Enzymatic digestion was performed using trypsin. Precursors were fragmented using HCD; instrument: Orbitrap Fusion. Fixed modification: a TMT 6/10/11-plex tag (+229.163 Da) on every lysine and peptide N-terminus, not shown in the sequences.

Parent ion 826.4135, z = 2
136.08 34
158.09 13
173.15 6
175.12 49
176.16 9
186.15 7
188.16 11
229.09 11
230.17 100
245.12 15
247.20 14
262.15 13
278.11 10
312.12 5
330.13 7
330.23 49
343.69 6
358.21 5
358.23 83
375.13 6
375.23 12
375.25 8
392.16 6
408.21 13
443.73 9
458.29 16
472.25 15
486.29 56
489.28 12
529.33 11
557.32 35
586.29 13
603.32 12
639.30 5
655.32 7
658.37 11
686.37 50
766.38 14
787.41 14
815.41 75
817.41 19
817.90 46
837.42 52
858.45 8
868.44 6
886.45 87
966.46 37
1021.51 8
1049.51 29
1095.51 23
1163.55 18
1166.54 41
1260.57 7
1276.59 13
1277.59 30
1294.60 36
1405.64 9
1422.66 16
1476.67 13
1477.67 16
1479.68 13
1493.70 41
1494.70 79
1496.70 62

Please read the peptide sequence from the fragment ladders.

Given a precursor m/z of 826.4135 and a charge of 2+, the neutral mass equals 1650.812 Da.

With water plus a proton (19.018) as the starting point, the y ladder from the C-terminus reads:
y1 175.12: +156.10 = R
y2 262.15: +87.03 = S
y3 375.23: +113.08 = L/I
y4 489.28: +114.05 = N
y5 603.32: +114.04 = N
y6 766.38: +163.06 = Y
y7 837.42: +71.04 = A
y8 966.46: +129.04 = E
y9 1095.51: +129.05 = E
y10 1166.54: +71.03 = A
y11 1294.60: +128.06 = Q
Interval from the last y ion to the full peptide (MH+): 357.22 = Q with the terminal +229.16

b series read N-terminus first; origin at a proton (1.007):
b1 358.23: +357.22 = Q with the terminal +229.16
b2 486.29: +128.06 = Q
b3 557.32: +71.03 = A
b4 686.37: +129.05 = E
b5 815.41: +129.04 = E
b6 886.45: +71.04 = A
b7 1049.51: +163.06 = Y
b8 1163.55: +114.04 = N
b9 1277.59: +114.04 = N
Difference between MH+ less water and the last b ion: 356.22 = a gap (residues unknown)

The match is the peptide QQAEEAYNNLSR. Its calculated mass is 1650.816 Da. The steps do not tell L from I, so the letters chosen there are not shown by the ladders.

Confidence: high
Peak identities:
- 136.08: Y immonium
- 158.09: y_1-NH3
- 175.12: y_1
- 229.09: internal NN
- 230.17: cleaved tag
- 245.12: y_2-NH3
- 262.15: y_2
- 278.11: internal YN
- 312.12: internal AEE-H2O
- 330.13: internal AEE
- 330.23: a_1
- 358.21: y_3-NH3
- 358.23: b_1
- 375.23: y_3
- 392.16: internal YNN
- 458.29: a_2
- 472.25: y_4-NH3
- 486.29: b_2
- 489.28: y_4
- 529.33: a_3
- 557.32: b_3
- 586.29: y_5-NH3
- 603.32: y_5
- 658.37: a_4
- 686.37: b_4
- 766.38: y_6
- 787.41: a_5
- 815.41: b_5
- 817.41: prec-H2O(2+)
- 817.90: prec-NH3(2+)
- 837.42: y_7
- 858.45: a_6
- 868.44: b_6-H2O
- 886.45: b_6
- 966.46: y_8
- 1021.51: a_7
- 1049.51: b_7
- 1095.51: y_9
- 1163.55: b_8
- 1166.54: y_10
- 1260.57: b_9-NH3
- 1276.59: y_11-H2O
- 1277.59: b_9
- 1294.60: y_11